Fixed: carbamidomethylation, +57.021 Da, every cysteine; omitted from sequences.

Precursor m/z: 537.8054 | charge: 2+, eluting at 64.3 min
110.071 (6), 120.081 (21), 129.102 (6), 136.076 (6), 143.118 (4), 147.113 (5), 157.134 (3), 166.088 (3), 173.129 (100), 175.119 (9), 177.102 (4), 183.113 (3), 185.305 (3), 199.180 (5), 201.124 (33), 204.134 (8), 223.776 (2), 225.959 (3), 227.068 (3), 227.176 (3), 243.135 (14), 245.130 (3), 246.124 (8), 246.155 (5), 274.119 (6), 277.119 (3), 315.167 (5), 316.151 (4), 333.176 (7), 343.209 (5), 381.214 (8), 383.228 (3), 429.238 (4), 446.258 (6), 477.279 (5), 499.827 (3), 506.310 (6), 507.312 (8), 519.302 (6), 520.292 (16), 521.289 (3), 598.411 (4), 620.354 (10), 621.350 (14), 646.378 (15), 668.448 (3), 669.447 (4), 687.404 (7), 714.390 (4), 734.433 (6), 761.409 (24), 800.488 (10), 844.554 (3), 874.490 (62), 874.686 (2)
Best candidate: SILDSLLEGK (99%)
Mods: none; Calculated mass: 1073.5968 Da; Observed mass: 1073.596 Da
Assignments: y1-H2O = 129.102; y1 = 147.113; a2 = 173.129; b2-H2O = 183.113; internal IL-CO = 199.180; b2 = 201.124; y2 = 204.134; internal IL = 227.176; internal LE = 243.135; y3-H2O = 315.167; y3-NH3 = 316.151; y3 = 333.176; b4 = 429.238; y4 = 446.258; y6 = 646.378; y7 = 761.409; y8 = 874.490

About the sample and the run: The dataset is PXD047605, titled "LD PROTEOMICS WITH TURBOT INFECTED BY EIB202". This one is from Scophthalmus maximus. Liver homogenised in sucrose buffer, lipid droplets purified by ultracentrifugation and washing, proteins extracted; 4D label-free LC-MS/MS on Q Exactive HF. Peptides were produced with trypsin as the protease. The peptide ions were fragmented by HCD; the mass spectrometer was Q Exactive HF.